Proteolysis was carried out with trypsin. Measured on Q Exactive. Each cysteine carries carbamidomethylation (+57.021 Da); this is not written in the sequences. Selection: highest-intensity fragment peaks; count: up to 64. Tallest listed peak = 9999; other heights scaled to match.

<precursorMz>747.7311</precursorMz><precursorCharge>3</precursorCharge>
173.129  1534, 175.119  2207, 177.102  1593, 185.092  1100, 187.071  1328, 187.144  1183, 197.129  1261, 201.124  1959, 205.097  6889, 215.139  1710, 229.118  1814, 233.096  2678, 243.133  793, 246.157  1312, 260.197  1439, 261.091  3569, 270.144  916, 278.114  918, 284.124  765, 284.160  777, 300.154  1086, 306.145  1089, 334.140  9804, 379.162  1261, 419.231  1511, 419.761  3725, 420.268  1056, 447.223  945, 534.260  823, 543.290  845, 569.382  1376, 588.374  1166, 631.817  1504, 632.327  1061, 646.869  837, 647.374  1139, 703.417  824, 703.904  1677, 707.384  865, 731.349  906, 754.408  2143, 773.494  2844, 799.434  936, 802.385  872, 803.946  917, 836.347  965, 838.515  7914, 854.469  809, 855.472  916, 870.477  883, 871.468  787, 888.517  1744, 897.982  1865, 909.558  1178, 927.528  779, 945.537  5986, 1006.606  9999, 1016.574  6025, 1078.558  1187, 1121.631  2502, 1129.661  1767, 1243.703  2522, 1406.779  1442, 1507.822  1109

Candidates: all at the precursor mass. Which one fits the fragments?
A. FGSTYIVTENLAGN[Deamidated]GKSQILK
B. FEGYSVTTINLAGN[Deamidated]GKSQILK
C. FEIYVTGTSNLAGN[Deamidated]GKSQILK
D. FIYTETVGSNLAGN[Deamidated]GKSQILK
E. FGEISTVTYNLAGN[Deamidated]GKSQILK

FGEISTVTYNLAGN[Deamidated]GKSQILK (E).

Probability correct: 0.99
Peak assignments: 173.129 int. IS-CO, 177.102 a(2), 187.071 int. GE, 187.144 y(3)(2+), 201.124 int. IS, 205.097 b(2), 215.139 int. EI-CO, 243.133 int. EI, 260.197 y(2), 278.114 int. YN, 300.154 int. GEI, 306.145 a(3), 334.140 b(3), 379.162 int. TYN, 419.231 a(4), 447.223 b(4), 534.260 b(5), 588.374 y(5), 754.408 y(14)(2+), 773.494 y(7), 803.946 y(15)(2+), 854.469 y(16)(2+), 888.517 y(8), 897.982 y(17)(2+), 927.528 y(9)-H2O, 945.537 y(9), 1016.574 y(10), 1129.661 y(11), 1243.703 y(12), 1406.779 y(13), 1507.822 y(14)